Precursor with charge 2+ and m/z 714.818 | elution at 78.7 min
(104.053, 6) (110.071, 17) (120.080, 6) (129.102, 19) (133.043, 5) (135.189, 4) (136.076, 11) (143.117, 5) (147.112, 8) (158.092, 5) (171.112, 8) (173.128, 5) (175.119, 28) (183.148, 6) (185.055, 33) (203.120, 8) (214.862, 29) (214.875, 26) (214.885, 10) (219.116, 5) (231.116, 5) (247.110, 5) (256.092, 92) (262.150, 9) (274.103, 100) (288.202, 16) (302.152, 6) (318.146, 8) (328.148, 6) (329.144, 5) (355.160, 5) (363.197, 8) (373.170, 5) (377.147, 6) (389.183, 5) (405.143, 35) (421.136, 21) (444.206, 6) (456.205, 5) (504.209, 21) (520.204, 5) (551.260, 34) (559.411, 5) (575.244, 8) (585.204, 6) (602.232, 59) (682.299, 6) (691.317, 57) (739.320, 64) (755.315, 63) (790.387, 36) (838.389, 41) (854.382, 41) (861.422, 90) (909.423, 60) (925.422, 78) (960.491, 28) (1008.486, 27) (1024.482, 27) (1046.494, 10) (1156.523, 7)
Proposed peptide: DSAMVAVGM[Oxidation]GMTSR, medium; or DSAM[Oxidation]VAVGMGMTSR, very low
Measured neutral mass: 1427.621 Da
Identified fragments for the leading candidate: immonium M 104.05 | int(VA-28) 143.12 | y1-17 158.09 | int(VA) 171.11 | y1 175.12 | b2-18 185.06 | int(MV-28) 203.12 | int(MV) 231.12 | b3-18 256.09 | y2 262.15 | b3 274.10 | int(AMV) 302.15 | y3 363.20 | a4 377.15 | int(SAMV) 389.18 | b4 405.14 | b5 504.21 | y5 551.26 | b6 575.24 | y7-64 691.32 | y7 755.32 | y8-64 790.39 | y8 854.38 | y9-64 861.42 | y9 925.42 | y10-64 960.49 | y10 1024.48

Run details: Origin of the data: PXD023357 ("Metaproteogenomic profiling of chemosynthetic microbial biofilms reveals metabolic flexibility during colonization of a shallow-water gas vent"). Enzyme used for proteolysis: trypsin.